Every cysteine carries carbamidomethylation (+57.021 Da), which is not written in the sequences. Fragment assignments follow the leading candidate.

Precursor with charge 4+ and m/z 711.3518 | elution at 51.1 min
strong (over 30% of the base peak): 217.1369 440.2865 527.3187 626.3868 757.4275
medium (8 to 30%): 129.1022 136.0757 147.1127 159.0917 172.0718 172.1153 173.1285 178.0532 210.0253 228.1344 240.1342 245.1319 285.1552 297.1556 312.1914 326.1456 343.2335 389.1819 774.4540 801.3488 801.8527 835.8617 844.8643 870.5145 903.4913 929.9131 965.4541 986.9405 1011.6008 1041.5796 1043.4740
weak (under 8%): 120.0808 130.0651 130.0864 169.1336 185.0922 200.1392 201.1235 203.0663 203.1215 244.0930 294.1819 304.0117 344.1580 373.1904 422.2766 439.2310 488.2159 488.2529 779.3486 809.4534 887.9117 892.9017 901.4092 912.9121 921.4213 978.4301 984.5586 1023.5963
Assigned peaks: 147.1127 -> y1 | 343.2335 -> y3 | 440.2865 -> y4 | 527.3187 -> y5 | 626.3868 -> y6 | 757.4275 -> y7 | 870.5145 -> y8 | 984.5586 -> y9 | 1041.5796 -> y10 | 245.1319 -> b2 | 373.1904 -> b3 | 488.2159 -> b4 | 801.3488 -> b14++ | 844.8643 -> b15++ | 901.4092 -> b16++ | 929.9131 -> b17++ | 986.9405 -> b18++ | 1043.4740 -> b19++ | 129.1022 -> y1-H2O | 130.0864 -> y1-NH3 | 422.2766 -> y4-H2O | 835.8617 -> b15-H2O++ | 892.9017 -> b16-NH3++ | 978.4301 -> b18-NH3++ | 217.1369 -> a2 | 172.0718 -> internal-GN | 173.1285 -> internal-SI-CO | 185.0922 -> internal-SP | 200.1392 -> internal-NL-CO | 201.1235 -> internal-SI | 203.0663 -> internal-DS | 228.1344 -> internal-NL | 244.0930 -> internal-QD | 285.1552 -> internal-IGN | 294.1819 -> internal-PPV | 389.1819 -> internal-VASM | 801.8527 -> b14++ 13C
Possible sequences: {"MIQDTEDHKVASMDSIGNLMVSPPVK": "99%"}
Elemental formula: C120H200N32O41S3; Matched intensity: 74%; Bond coverage: 14 of 25; Order taken from the database: M1-I2, T5-D14, P24-V25

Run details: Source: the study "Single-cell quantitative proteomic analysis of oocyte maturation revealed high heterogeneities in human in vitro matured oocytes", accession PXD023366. This one is from Homo sapiens. Single oocytes lysed in RapiGest, reduced with DTT, alkylated with iodoacetamide, digested with trypsin, desalted on StageTips; label-free LC-MS/MS on a Q Exactive HF. Recorded for this sample: material: oocyte (single cell); time: germinal vesicle stage; treatment: none (immature). Digest: trypsin. Instrument: Q Exactive HF; fragmentation: HCD.